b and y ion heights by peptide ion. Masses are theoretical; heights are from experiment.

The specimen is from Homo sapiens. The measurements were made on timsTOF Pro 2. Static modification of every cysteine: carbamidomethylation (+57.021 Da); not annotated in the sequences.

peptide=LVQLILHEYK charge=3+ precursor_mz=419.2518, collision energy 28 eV
  (213.160 443) = b2+
  (288.642 547) = y4++
  (310.176 427) = y2+
  (341.218 448) = b3+
  (401.727 552) = y6++
  (439.219 406) = y3+
  (454.302 745) = b4+
  (458.269 385) = y7++
  (567.386 505) = b5+
  (576.278 474) = y4+
  (689.362 838) = y5+
  (802.446 1000) = y6+
  (915.530 641) = y7+
  (1043.588 193) = y8+

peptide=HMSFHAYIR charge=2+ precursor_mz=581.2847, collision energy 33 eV
  (269.107 621) = b2+
  (356.139 568) = b3+
  (522.303 258) = y4+
  (659.362 538) = y5+
  (806.431 568) = y6+
  (893.463 1000) = y7+
  (1024.503 508) = y8+

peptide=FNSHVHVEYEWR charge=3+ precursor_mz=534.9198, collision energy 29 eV
  (262.119 516) = b2+
  (361.198 975) = y2+
  (361.672 809) = b6++
  (411.206 446) = b7++
  (486.210 471) = b4+
  (509.741 720) = y7++
  (559.275 1000) = y8++
  (585.278 306) = b5+
  (627.804 605) = y9++
  (653.304 644) = y4+
  (671.320 694) = y10++
  (722.337 713) = b6+
  (728.342 675) = y11++
  (782.347 987) = y5+
  (881.415 248) = y6+
  (1018.474 898) = y7+
  (1117.542 153) = y8+

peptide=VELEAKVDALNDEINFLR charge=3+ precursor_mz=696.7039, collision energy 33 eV
  (229.118 355) = b2+
  (288.203 271) = y2+
  (342.202 611) = b3+
  (396.224 291) = y6++
  (435.271 734) = y3+
  (453.738 320) = y7++
  (471.245 335) = b4+
  (478.258 788) = b9++
  (510.759 340) = y8++
  (534.800 547) = b10++
  (542.282 305) = b5+
  (549.314 315) = y4+
  (567.301 94) = y9++
  (591.822 547) = b11++
  (649.335 576) = b12++
  (662.398 369) = y5+
  (670.377 202) = b6+
  (713.857 409) = b13++
  (769.445 261) = b7+
  (770.399 394) = b14++
  (773.915 419) = y13++
  (791.441 443) = y6+
  (809.433 271) = y14++
  (827.420 424) = b15++
  (873.955 655) = y15++
  (884.472 842) = b8+
  (906.468 823) = y7+
  (930.497 1000) = y16++
  (955.509 453) = b9+
  (957.496 128) = b17++
  (995.018 823) = y17++
  (1020.511 443) = y8+
  (1068.594 635) = b10+
  (1133.595 453) = y9+
  (1182.636 350) = b11+
  (1204.632 143) = y10+
  (1297.663 192) = b12+
  (1426.706 286) = b13+

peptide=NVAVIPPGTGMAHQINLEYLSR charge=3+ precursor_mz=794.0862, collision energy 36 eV
  (214.119 229) = b2+
  (285.156 400) = b3+
  (384.224 578) = b4+
  (497.308 271) = b5+
  (538.298 74) = y4+
  (594.361 245) = b6+
  (780.425 234) = y6+
  (845.422 201) = y15++
  (857.459 97) = b17++
  (893.949 240) = y16++
  (894.468 229) = y7+
  (921.980 19) = b18++
  (942.475 1000) = y17++
  (999.017 552) = y18++
  (1007.552 41) = y8+
  (1048.552 175) = y19++
  (1084.070 245) = y20++
  (1135.611 22) = y9+
  (1272.670 169) = y10+